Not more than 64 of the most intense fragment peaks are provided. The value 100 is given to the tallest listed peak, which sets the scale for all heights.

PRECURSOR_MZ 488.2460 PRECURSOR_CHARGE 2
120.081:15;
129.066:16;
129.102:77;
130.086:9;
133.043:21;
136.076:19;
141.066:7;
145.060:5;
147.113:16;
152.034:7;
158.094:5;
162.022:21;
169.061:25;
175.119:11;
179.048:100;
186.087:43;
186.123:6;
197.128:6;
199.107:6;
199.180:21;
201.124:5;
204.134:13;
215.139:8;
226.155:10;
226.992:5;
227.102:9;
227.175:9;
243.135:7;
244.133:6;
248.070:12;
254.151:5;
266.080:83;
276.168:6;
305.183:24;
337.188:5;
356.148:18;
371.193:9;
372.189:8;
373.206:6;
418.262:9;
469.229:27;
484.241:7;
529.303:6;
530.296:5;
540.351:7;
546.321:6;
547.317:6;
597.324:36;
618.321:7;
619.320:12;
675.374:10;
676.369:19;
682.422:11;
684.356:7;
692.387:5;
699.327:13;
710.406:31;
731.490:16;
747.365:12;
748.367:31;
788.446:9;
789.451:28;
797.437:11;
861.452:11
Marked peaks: 179.05 (y1+ +C[Carbamidomethyl]), 266.08 (y2+ +S), 226.16 (b2+ +KP), 484.24 (b4+ +EE), 597.32 (b5+ +L), 710.41 (b6+ +I), 797.44 (b7+ +S), 248.07 (y2-H2O+), 337.19 (b3-H2O+), 356.15 (int(PEE)), 469.23 (int(PEEL)), 133.04 (imm(C(cam)))
Top candidate: KPEELISC[Carbamidomethyl]
ID confidence: tentative
Other contenders: KPEELLSC[Carbamidomethyl], tentative
Leucine and isoleucine cannot be told apart here.

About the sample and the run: Organism of origin: Homo sapiens. Protein digestion was performed with trypsin. Run on Orbitrap Exploris 480, fragmented with HCD.